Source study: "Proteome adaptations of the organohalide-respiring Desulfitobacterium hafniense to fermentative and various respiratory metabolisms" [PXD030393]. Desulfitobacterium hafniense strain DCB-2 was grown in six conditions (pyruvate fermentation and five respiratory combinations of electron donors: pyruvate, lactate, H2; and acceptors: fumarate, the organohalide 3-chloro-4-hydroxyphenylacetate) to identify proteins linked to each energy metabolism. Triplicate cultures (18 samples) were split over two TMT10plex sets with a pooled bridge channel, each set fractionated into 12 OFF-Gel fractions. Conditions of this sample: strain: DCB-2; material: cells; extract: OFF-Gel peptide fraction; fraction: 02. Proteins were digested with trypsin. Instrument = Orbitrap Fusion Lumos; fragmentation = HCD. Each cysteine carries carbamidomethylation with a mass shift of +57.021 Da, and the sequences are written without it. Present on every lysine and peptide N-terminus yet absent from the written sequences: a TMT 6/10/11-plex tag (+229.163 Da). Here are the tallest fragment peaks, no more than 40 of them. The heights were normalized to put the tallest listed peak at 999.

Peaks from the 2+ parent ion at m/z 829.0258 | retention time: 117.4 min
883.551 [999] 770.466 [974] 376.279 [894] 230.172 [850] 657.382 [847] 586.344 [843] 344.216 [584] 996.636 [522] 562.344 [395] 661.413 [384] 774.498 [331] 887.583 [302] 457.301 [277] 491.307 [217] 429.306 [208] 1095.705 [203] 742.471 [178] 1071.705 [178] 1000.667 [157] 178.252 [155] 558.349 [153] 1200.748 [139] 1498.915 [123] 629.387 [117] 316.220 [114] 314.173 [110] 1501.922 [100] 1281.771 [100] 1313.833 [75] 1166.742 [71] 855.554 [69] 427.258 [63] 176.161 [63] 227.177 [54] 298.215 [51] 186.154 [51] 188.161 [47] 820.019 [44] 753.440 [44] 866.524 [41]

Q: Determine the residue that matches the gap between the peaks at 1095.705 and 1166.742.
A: The separation is 71.037, consistent with alanine (A) at residue mass 71.037.

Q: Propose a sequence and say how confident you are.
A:
  NLEALLIVADK (confident, 99%)

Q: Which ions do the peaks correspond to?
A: 227.177 LL internal, 230.172 tag ion, 298.215 ALL internal, 314.173 LEA internal, 316.220 a1, 344.216 b1, 376.279 y1, 427.258 LEAL internal, 429.306 a2, 457.301 b2, 491.307 y2, 558.349 a3, 562.344 y3, 586.344 b3, 629.387 a4, 657.382 b4, 661.413 y4, 742.471 a5, 753.440 b5-NH3, 770.466 b5, 774.498 y5, 820.019 p-H2O²⁺, 855.554 a6, 866.524 b6-NH3, 883.551 b6, 887.583 y6, 996.636 b7, 1000.667 y7, 1071.705 y8, 1095.705 b8, 1166.742 b9, 1200.748 y9, 1281.771 b10, 1313.833 y10

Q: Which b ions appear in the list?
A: b1, b2, b3, b4, b5, b6, b7, b8, b9 and b10.

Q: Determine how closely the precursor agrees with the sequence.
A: Error +8.6 ppm vs. calculated m/z 829.0187.

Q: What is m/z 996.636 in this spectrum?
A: Peak m/z 996.636 -> b7: the first 7 residues (NLEALLI), charge 1+.